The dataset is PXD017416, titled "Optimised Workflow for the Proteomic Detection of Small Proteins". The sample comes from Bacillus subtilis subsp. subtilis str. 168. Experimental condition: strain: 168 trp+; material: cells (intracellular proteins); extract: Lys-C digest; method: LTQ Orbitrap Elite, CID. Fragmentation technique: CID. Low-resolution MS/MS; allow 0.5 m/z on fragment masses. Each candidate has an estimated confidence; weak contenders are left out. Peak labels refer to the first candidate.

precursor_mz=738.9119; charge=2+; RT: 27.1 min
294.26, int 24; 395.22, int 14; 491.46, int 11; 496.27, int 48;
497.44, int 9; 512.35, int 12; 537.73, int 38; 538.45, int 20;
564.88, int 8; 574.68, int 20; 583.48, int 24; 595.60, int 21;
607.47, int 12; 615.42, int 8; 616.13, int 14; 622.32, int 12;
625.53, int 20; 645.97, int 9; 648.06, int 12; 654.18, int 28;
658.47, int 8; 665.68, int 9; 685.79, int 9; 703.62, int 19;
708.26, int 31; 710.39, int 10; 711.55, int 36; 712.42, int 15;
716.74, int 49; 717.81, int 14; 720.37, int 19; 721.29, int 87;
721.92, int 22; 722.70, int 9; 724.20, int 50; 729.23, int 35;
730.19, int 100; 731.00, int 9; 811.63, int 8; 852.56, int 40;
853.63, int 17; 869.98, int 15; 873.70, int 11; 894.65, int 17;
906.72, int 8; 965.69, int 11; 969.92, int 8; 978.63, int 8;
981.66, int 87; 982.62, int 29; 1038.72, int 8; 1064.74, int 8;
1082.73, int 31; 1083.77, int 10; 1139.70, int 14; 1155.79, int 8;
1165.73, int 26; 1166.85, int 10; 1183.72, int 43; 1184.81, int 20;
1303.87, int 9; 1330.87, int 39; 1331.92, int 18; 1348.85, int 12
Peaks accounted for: y2 at 294.26, y3 at 395.22, y4 at 496.27, y8 at 894.65, y9 at 965.69, y13^2 at 654.18, b6 at 512.35, b7 at 583.48, b10 at 852.56, b11 at 981.66, b12 at 1082.73, b13 at 1183.72, b14 at 1330.87, b12-18 at 1064.74, b13-18 at 1165.73, a13 at 1155.79, y5 or y12^2 at 625.53, precursor-18^2 at 730.19, y4 iso1 at 497.44, b10 iso1 at 853.63, b11 iso1 at 982.62, b12 iso1 at 1083.77, b13-18 iso1 at 1166.85, b13 iso1 at 1184.81, b14 iso1 at 1331.92
Peptide candidates:
#1 GIGGARAGVLETTFK (99%)
Modified residues: none
Molecular formula: C65H109N19O20
Theoretical neutral mass: 1475.8096 Da
Explained intensity: 49%
Cleavages seen: 8 of 14
Organism: Bacillus subtilis
Order not shown by the fragments: G1-I2, G3-R6, G8-L10